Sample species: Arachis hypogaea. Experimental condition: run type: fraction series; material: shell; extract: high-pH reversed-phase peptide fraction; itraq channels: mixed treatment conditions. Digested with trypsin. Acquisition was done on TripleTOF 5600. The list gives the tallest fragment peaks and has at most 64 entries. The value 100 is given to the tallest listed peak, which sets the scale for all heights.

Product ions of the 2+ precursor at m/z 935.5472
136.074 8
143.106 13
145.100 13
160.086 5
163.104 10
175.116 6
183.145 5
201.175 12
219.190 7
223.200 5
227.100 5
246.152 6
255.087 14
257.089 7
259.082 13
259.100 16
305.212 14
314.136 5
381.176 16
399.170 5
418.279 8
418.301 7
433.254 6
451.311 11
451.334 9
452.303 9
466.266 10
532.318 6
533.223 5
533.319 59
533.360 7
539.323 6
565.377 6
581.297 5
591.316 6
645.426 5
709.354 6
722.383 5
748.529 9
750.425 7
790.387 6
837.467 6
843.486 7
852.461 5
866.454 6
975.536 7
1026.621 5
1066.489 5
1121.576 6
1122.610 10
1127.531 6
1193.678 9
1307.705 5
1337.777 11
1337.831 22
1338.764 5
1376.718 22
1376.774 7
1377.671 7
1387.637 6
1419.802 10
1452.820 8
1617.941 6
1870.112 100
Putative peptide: [iTRAQ8plex]-LDPTIYDALIK[iTRAQ8plex], 0.99
Modified residues: an iTRAQ 8-plex tag on the N-terminus and an iTRAQ 8-plex tag on K11
Calculated mass: 1869.1073 Da
Share of listed intensity explained: 39%
Bonds covered: 5 of 10
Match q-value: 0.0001
Order taken from the database: P3-I5, Y6-D7, A8-I10
Peak labels:
136.074 8 Imm-Y
143.106 13 none
145.100 13 none
160.086 5 none
163.104 10 none
175.116 6 none
183.145 5 none
201.175 12 none
219.190 7 none
223.200 5 none
227.100 5 none
246.152 6 none
255.087 14 none
257.089 7 none
259.082 13 none
259.100 16 none
305.212 14 intact tag
314.136 5 int DPT
381.176 16 none
399.170 5 none
418.279 8 none
418.301 7 b1
433.254 6 none
451.311 11 y1
451.334 9 none
452.303 9 none
466.266 10 none
532.318 6 none
533.223 5 none
533.319 59 b2
533.360 7 none
539.323 6 none
565.377 6 none
581.297 5 none
591.316 6 none
645.426 5 none
709.354 6 none
722.383 5 none
748.529 9 y4
750.425 7 none
790.387 6 none
837.467 6 none
843.486 7 none
852.461 5 none
866.454 6 none
975.536 7 none
1026.621 5 y6
1066.489 5 none
1121.576 6 none
1122.610 10 b7
1127.531 6 none
1193.678 9 none
1307.705 5 none
1337.777 11 y9
1337.831 22 none
1338.764 5 none
1376.718 22 none
1376.774 7 none
1377.671 7 none
1387.637 6 none
1419.802 10 b10
1452.820 8 y10
1617.941 6 none
1870.112 100 parent